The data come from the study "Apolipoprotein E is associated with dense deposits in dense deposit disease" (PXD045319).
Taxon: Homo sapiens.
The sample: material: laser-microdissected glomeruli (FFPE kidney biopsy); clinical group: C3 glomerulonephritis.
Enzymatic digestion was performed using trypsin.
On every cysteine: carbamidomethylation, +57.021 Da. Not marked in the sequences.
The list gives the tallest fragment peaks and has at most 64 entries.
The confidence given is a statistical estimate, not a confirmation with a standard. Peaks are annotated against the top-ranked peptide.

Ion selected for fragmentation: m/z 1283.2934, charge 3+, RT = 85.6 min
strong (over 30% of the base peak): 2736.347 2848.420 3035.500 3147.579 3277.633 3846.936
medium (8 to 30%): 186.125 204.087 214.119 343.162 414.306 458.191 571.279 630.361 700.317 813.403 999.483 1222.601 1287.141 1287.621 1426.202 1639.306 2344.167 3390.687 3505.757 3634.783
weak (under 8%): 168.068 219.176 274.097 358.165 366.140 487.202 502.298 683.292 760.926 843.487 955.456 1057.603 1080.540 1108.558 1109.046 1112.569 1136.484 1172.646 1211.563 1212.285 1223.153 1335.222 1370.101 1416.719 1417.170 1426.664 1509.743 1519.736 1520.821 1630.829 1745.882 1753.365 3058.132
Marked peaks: 186.125 -> a2, 214.119 -> b2, 343.162 -> b3, 358.165 -> int(EDI), 458.191 -> b4, 487.202 -> int(EDIE), 502.298 -> y4, 571.279 -> b5, 630.361 -> y5, 683.292 -> b6-NH3, 700.317 -> b6, 760.926 -> y13++, 813.403 -> b7, 843.487 -> y7, 999.483 -> b8, 1057.603 -> y9, 1108.558 -> y20++, 1112.569 -> b9, 1172.646 -> y10, 1222.601 -> y22++, 1287.141 -> y23++, 1416.719 -> y25-NH3++, 1509.743 -> y26-NH3++, 1520.821 -> y13, 1630.829 -> y28-NH3++, 1639.306 -> y28++, 1753.365 -> y30++, 2736.347 -> y24, 3035.500 -> y26, 3277.633 -> y28, 3390.687 -> y29, 3505.757 -> y30, 3634.783 -> y31
Best candidate: NVEDIELWLYEVEGHLASDDYGKDLTNVQNLQK
Est. probability: 0.99
Elemental formula: C170H259N43O59 | Error: -0.1 ppm | Backbone bonds with an ion: 17 of 32 | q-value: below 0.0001 | From protein: Spectrin alpha chain, non-erythrocytic 1 (SPTAN1, Q13813) | Neutral mass: 3846.858 Da | Residues whose order the peaks leave open: N1-V2, V12-E13, G14-D20, Y21-K23, L25-T26, N27-V28, N30-K33